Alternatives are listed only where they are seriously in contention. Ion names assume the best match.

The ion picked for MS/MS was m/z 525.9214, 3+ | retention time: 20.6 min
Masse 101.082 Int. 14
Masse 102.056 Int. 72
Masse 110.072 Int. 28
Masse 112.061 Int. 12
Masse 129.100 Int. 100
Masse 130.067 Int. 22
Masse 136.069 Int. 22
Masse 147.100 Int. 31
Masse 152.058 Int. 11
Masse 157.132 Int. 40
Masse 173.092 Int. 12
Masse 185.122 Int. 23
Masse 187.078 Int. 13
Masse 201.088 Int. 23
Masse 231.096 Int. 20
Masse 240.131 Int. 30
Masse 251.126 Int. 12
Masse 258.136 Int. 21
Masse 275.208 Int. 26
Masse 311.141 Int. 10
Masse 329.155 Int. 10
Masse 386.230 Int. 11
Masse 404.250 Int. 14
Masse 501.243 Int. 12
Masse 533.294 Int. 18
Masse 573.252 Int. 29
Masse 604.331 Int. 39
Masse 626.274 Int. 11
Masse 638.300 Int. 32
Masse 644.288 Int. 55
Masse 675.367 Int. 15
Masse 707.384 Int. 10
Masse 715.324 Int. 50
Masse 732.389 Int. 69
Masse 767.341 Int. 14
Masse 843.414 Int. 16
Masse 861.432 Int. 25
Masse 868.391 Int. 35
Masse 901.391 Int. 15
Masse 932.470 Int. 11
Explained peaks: 275.208 [y2 +KK]; 404.250 [y3 +E]; 533.294 [y4 +E]; 604.331 [y5 +A]; 675.367 [y6 +A]; 732.389 [y7 +G]; 861.432 [y8 +E]; 932.470 [y9 +A]; 573.252 [b5]; 644.288 [b6 +A]; 715.324 [b7 +A]; 901.391 [b9 +EG]; 843.414 [y8-H2O]; 240.131 [b2-H2O]; 626.274 [b6-H2O]; 173.092 [int. EA-CO]; 201.088 [int. EA]; 102.056 [imm E]
Suggested sequence: KEGEEAAEGAAEEKK, 0.99
Modified residues: none | Elemental formula: C64H106N18O28 | Theoretical neutral mass: 1574.7424 Da | Intensity explained: 51% | Bonds covered: 9 of 14 | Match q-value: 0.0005 | Taxon: Solanum tuberosum | Measured neutral mass: 1574.742 Da

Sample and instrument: Sampled organism(s): Solanum tuberosum. Conditions of this sample: material: tuber tissue. The proteins had been digested by trypsin. MS/MS acquired on Q Exactive.